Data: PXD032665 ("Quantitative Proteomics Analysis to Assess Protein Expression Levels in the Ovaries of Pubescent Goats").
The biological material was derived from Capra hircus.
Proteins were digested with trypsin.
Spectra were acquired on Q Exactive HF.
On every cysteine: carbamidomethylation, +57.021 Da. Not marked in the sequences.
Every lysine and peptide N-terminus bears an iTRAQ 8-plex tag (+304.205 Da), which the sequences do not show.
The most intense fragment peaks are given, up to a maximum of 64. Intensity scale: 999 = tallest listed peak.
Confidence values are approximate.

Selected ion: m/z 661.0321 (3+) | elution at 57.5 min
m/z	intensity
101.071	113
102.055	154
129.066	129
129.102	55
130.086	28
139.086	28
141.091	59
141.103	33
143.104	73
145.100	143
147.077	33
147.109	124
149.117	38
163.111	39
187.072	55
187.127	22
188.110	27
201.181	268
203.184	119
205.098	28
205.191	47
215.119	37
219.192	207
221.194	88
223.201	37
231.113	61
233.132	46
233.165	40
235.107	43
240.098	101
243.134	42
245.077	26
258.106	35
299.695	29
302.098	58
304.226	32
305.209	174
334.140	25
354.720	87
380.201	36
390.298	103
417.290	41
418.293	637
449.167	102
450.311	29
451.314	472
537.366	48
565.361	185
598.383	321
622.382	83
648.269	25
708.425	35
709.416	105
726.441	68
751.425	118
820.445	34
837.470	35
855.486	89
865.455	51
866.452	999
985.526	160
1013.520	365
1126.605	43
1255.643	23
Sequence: IFGEDFIEQFK, confident
Formula: C80[13C]14H141N19[15N]2O25
Mass error: -3.7 ppm
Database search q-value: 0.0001
Measured neutral mass: 1980.074 Da
Order not fixed by the main ion series: none
Matched peaks: {"451.314": "y1", "598.383": "y2", "299.695": "y2^2", "726.441": "y3", "855.486": "y4", "418.293": "b1", "565.361": "b2", "622.382": "b3", "751.425": "b4", "866.452": "b5", "1013.520": "b6", "1126.605": "b7", "1255.643": "b8", "709.416": "y3-NH3", "837.470": "y4-H2O", "390.298": "a1", "537.366": "a2", "985.526": "a6", "187.072": "int(GE)", "205.098": "int(FG)", "240.098": "int(EQ-H2O)", "243.134": "int(IE)", "245.077": "int(ED)", "258.106": "int(EQ)", "302.098": "int(GED)", "334.140": "int(FGE)", "449.167": "int(FGED)", "101.071": "immonium Q", "102.055": "immonium E", "305.209": "intact tag"}